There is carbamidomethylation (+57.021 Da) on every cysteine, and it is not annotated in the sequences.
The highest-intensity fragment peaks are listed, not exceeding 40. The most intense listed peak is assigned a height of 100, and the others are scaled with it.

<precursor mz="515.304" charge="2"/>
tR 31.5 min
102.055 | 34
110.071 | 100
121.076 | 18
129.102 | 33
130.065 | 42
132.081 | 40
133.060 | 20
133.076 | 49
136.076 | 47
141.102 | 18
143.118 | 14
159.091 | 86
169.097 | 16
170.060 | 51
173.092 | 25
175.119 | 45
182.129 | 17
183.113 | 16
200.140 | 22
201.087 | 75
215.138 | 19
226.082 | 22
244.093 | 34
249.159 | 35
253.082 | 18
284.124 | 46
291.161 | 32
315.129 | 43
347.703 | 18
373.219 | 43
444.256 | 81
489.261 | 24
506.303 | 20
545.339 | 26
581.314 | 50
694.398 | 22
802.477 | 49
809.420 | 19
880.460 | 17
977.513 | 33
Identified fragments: {"175.12": "y1", "200.14": "a2", "506.30": "p-H2O++", "545.34": "y5", "802.48": "y8"}
First choice: QVASVVTLGR
Conf.: fairly high, 90%
Mods: none
Calculated mass: 1028.5978 Da
Explained intensity: 11%
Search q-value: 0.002
Protein: Lipoprotein LpqB (lpqB, P9WK37)
Residues: 361-370
Likely also present: WTNEHTAELPADLHAPTR, 4+, precursor 515.51. Ions: y3 373.22, y4 444.26, y5 581.31, y6 694.40, y8 880.46, y9 977.51

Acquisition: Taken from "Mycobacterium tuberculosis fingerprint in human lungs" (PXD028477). Species listed for the study: Homo sapiens and Mycobacterium tuberculosis H37Rv. Sample details: material: exhaled breath condensate; extract: total protein, trypsin digest. Enzyme used for proteolysis: trypsin. Analysis was carried out on Q Exactive HF-X.